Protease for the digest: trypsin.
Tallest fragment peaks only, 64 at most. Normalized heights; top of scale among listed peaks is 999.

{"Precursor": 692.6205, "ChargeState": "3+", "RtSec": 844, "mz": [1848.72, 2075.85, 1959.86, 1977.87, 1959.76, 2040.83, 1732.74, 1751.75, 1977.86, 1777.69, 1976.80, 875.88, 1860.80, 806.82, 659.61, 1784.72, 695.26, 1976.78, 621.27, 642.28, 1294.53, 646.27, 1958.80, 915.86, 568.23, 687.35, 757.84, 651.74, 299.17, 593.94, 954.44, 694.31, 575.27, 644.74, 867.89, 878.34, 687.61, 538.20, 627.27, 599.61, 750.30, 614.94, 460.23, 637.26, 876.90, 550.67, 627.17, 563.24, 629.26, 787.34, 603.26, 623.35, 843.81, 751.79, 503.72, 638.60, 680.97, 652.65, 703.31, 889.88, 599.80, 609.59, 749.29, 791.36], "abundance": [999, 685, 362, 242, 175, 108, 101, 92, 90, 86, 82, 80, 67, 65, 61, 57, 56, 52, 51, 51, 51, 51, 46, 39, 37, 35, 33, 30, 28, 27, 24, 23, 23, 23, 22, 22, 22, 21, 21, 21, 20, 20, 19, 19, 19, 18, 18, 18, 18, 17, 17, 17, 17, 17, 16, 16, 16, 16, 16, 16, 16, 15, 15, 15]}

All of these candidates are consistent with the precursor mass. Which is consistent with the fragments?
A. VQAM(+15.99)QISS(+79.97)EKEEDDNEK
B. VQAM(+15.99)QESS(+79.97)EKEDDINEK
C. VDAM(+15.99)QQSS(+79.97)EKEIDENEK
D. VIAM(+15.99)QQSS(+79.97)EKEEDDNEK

A - VQAM(+15.99)QISS(+79.97)EKEEDDNEK. Matched fragment ions of the b and y series: 12 for A, 6 for B, 1 for C and 8 for D.

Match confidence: highly likely
Alternatives: VQAM(+15.99)QIS(+79.97)SEKEEDDNEK, less likely
Annotated peaks for the first candidate:
1848.72  y15
2075.85  precursor
1959.76  y16-NH3
1777.69  y14
875.88  y15-H3PO4++
806.82  y13-H2O++
1784.72  y15-CH4SO
695.26  y11++
1976.78  y16
646.27  y11-H3PO4++
1958.80  y16-H2O
915.86  y15-H2O++
568.23  y9++
687.35  b6
651.74  y10++
299.17  b3
878.34  y7
623.35  b6-CH4SO
751.79  y12++
503.72  y8++
749.29  y6